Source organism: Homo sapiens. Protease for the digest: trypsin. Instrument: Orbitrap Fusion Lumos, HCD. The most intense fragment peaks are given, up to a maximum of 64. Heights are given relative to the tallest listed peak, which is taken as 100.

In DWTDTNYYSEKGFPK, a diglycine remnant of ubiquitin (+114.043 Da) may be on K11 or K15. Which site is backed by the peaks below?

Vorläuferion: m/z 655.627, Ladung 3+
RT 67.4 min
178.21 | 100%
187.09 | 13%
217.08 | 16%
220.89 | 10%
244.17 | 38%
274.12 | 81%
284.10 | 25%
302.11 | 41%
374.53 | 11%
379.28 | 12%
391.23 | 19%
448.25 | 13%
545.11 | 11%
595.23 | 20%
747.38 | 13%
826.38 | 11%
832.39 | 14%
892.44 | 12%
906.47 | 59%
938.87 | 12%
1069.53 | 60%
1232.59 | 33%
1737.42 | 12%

With the modification on K11 there is a fit to y2 at 244.17, y3 at 391.23 and y4 at 448.25; with it on K15 there is not. The peptide is DWTDTNYYSEK(gg)GFPK, with the modification on K11.

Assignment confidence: 99%
Peak assignments: 217.08 int TD; 244.17 y2; 274.12 a2; 284.10 b2-H2O; 302.11 b2; 391.23 y3; 448.25 y4; 832.39 y13(2+); 906.47 y7; 1069.53 y8; 1232.59 y9